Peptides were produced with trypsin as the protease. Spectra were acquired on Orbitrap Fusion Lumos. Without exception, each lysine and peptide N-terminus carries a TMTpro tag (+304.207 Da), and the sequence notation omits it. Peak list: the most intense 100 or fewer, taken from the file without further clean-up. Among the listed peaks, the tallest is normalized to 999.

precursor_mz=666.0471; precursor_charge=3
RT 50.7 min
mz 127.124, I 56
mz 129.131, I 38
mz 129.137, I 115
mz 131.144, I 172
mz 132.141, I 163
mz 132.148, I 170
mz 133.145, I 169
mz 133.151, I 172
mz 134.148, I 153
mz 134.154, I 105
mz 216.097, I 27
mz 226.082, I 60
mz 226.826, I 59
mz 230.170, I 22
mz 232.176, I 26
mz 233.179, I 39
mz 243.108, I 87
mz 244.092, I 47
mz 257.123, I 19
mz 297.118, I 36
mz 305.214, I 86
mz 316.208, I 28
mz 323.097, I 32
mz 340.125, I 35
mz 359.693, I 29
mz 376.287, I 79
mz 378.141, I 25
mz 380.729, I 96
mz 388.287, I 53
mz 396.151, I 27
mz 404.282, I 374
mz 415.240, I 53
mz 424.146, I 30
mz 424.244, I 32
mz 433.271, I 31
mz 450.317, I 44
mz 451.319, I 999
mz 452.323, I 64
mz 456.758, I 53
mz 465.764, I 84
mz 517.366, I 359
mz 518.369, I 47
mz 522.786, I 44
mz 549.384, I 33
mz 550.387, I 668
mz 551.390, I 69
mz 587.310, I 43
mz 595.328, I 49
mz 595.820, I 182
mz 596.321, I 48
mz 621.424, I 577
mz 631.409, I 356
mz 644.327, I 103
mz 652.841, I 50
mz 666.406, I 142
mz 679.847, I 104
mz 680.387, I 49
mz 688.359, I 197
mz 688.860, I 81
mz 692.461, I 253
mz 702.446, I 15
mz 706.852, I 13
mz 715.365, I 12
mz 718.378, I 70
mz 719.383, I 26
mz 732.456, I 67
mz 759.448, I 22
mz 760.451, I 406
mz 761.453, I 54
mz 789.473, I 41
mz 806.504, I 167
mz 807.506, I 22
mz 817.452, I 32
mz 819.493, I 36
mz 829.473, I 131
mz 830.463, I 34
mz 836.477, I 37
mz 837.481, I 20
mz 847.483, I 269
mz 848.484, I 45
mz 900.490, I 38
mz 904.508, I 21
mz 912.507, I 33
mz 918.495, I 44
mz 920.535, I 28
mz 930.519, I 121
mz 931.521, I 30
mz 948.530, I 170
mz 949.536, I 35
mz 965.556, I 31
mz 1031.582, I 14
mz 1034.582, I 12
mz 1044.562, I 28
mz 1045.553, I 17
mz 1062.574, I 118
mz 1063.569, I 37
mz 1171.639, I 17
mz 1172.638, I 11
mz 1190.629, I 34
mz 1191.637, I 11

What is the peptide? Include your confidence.
VINESTNQNAAVK, 99%

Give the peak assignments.
- 451.32: y1
- 550.39: y2
- 621.42: y3
- 692.46: y4
- 806.50: y5
- 404.28: b1
- 517.37: b2
- 631.41: b3
- 760.45: b4
- 847.48: b5
- 948.53: b6
- 1062.57: b7
- 1190.63: b8
- 789.47: y5-NH3
- 1031.58: y7-NH3
- 829.47: b5-H2O
- 830.46: b5-NH3
- 930.52: b6-H2O
- 1044.56: b7-H2O
- 1045.55: b7-NH3
- 376.29: a1
- 732.46: a4
- 819.49: a5
- 920.54: a6
- 1034.58: a7
- 216.10: internal TN
- 226.08: internal NE-H2O
- 243.11: internal NQ
- 244.09: internal NE
- 257.12: internal NAA
- 305.21: whole tag
- 127.12: tag reporter
- 129.13: tag reporter
- 129.14: tag reporter
- 131.14: tag reporter
- 132.14: tag reporter
- 132.15: tag reporter
- 133.15: tag reporter
- 133.15: tag reporter
- 134.15: tag reporter
- 134.15: tag reporter
- 452.32: y1 isotope
- 518.37: b2 isotope
- 551.39: y2 isotope
- 761.45: b4 isotope
- 807.51: y5 isotope
- 848.48: b5 isotope
- 931.52: b6-H2O isotope
- 949.54: b6 isotope
- 1063.57: b7 isotope
- 1191.64: b8 isotope

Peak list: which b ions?
b1, b2, b3, b4, b5, b6, b7 and b8.

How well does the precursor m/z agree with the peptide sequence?
m/z calculated: 666.0488. Resulting error: -2.6 ppm.

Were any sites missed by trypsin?
Missed cleavages: none.